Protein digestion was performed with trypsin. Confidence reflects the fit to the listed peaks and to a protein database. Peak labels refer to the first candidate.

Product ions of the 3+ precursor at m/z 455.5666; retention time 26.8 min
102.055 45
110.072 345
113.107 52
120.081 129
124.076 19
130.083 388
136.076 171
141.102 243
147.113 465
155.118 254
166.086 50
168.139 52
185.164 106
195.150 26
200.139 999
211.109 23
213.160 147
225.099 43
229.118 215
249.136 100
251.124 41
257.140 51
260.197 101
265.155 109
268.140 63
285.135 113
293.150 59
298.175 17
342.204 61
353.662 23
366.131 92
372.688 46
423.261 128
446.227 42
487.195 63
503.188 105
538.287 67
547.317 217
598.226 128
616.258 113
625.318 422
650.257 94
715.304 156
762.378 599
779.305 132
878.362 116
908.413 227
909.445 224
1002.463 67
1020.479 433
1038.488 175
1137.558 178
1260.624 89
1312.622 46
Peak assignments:
147.113  y1 +K
260.197  y2 +I
423.261  y3 +Y
538.287  y4 +D
625.318  y5 +S
762.378  y6 +H
909.445  y7 +F
1038.488  y8 +E
1137.558  y9 +V
372.688  y6-18^2
1020.479  y8-18
211.109  b2-17
200.139  a2
185.164  internal IV-28
213.160  internal IV
225.099  internal HS
229.118  internal VE
257.140  internal FH-28
285.135  internal FH
342.204  internal IVE
366.131  internal SDY
487.195  internal FHSD
503.188  internal HSDY
102.055  immonium E
110.072  immonium H
120.081  immonium F
136.076  immonium Y
Top hit: NIVEFHSDYIK
Confidence: firm, 99%
Elemental formula: C63H93N15O19; Intensity explained: 65%; Bond coverage: 9 of 10; Observed mass: 1363.678 Da; Residues the ladder does not order: N1-I2